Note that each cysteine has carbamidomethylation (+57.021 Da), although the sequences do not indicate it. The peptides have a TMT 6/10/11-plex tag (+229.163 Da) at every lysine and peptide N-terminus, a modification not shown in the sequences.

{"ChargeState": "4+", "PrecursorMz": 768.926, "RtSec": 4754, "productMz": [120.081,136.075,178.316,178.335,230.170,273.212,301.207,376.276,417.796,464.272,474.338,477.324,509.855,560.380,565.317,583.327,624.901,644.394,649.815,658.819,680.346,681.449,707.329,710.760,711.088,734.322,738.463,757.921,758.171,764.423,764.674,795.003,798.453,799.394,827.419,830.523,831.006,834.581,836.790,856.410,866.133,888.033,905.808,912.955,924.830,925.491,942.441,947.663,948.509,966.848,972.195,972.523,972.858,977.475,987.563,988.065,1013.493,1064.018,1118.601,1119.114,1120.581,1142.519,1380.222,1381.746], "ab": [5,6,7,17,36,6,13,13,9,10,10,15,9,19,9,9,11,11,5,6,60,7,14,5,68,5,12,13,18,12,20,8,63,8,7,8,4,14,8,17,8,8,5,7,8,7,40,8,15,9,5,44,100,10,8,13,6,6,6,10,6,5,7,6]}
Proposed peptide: AYTN(+0.98)FDAERDALNIETAIKTK, probability 0.99
Mods: deamidation on N4; Calculated mass: 3071.6748 Da; Cleavages seen: 19 of 20; Observed mass: 3071.675 Da
Peak assignments:
- 120.081: F immonium
- 136.075: Y immonium
- 230.170: tag ion
- 273.212: a1
- 301.207: b1
- 376.276: y1
- 417.796: y3++
- 464.272: b2
- 474.338: y4++
- 477.324: y2
- 509.855: y5++
- 560.380: y6++
- 565.317: b3
- 624.901: y7++
- 644.394: y13+++
- 649.815: b9++
- 680.346: b4
- 681.449: y8++
- 707.329: b10++
- 711.088: y15+++
- 738.463: y9++
- 764.423: precursor-H2O++++
- 764.674: precursor-NH3++++
- 795.003: y10++
- 798.453: y17+++
- 799.394: b12++
- 827.419: b5
- 830.523: y11++
- 834.581: y3
- 836.790: y18+++
- 856.410: b13++
- 866.133: b19+++
- 888.033: y12++
- 912.955: b14++
- 924.830: y20+++
- 942.441: b6
- 947.663: y4
- 977.475: b15++
- 1142.519: b8

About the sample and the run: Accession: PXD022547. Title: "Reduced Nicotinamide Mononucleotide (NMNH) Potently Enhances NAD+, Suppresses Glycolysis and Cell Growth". Organism of origin: Homo sapiens. The sample: material: cultured cells. Proteins were subjected to digestion with trypsin. Setup: Orbitrap Fusion Lumos, HCD.